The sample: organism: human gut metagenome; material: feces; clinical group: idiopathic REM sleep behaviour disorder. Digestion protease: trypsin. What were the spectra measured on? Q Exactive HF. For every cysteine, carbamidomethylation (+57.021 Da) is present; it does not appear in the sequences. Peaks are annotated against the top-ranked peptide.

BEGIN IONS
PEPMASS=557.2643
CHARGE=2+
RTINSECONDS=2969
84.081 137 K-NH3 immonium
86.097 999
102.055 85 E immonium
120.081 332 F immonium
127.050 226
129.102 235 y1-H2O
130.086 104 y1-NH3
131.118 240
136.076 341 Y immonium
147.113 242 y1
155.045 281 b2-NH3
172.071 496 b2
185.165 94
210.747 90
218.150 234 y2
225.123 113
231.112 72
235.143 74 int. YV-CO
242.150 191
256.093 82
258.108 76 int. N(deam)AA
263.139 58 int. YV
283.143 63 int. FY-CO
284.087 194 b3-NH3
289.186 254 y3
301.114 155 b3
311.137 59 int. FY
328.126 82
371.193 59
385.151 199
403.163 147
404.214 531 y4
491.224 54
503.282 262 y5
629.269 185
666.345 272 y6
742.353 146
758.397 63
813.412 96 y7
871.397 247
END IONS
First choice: GNEFYVN(deam)AAK
Assignment confidence: very high
Other possibilities: none found
PTMs: deamidation on N7; Calculated monoisotopic mass: 1112.5138 Da; Matched intensity: 58%; Backbone bonds with an ion: 8 of 9; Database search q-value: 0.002; Observed mass: 1112.514 Da